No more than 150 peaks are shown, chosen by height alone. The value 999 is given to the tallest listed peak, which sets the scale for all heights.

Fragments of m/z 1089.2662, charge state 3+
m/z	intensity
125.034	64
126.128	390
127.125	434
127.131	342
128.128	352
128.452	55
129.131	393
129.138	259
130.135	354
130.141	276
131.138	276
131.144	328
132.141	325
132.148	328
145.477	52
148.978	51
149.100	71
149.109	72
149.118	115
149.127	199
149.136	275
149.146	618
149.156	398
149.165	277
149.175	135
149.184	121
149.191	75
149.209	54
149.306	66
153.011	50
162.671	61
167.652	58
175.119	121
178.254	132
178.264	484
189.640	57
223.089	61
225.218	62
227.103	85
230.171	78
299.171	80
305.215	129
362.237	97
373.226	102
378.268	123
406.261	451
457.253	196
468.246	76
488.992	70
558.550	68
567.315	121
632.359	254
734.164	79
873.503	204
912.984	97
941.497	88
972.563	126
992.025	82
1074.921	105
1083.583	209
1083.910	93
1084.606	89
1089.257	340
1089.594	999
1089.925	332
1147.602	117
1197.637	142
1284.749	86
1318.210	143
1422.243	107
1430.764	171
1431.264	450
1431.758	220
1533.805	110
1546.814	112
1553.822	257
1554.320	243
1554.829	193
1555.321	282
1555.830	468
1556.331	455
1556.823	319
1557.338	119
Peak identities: 175.119 y1, 457.253 y4, 1084.606 y9, 1083.583 y20^2, 1147.602 y21^2, 1430.764 y26^2, 406.261 b1, 632.359 b3, 873.503 b5, 972.563 b6, 1284.749 b9, 1422.243 y26-NH3^2, 378.268 a1, 1089.257 precursor^3, 299.171 internal VQA, 468.246 internal PEIQ, 567.315 internal PEIQV, 305.215 intact tag, 126.128 tag reporter, 127.125 tag reporter, 127.131 tag reporter, 128.128 tag reporter, 129.131 tag reporter, 129.138 tag reporter, 130.135 tag reporter, 130.141 tag reporter, 131.138 tag reporter, 131.144 tag reporter, 132.141 tag reporter, 132.148 tag reporter, 1089.594 precursor^3 isotope, 1089.925 precursor^3 2nd isotope, 1431.264 y26^2 isotope, 1431.758 y26^2 2nd isotope
Match: [TMTpro]-TPEIQVQALTGPNQGITEILMNRPNAR
Match confidence: fairly high
Mods: a TMTpro tag on the N-terminus; Formula: C134[13C]7H238N40[15N]2O44S; Monoisotopic mass: 3264.7573 Da; Precursor mass error: +5.9 ppm; Protein: Enoyl-CoA hydratase domain-containing protein 2, mitochondrial (Echdc2, Q3TLP5); Organism: Mus musculus; Order not shown by the fragments: P2-E3, I4-Q5, A8-L9, T10-E18, I19-R23, P24-A26

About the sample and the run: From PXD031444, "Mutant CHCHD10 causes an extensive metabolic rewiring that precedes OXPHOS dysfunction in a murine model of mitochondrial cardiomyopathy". Sample origin: Mus musculus. Recorded for this sample: material: heart. Digested with trypsin. Fragmentation by HCD; spectra measured on Orbitrap Fusion Lumos.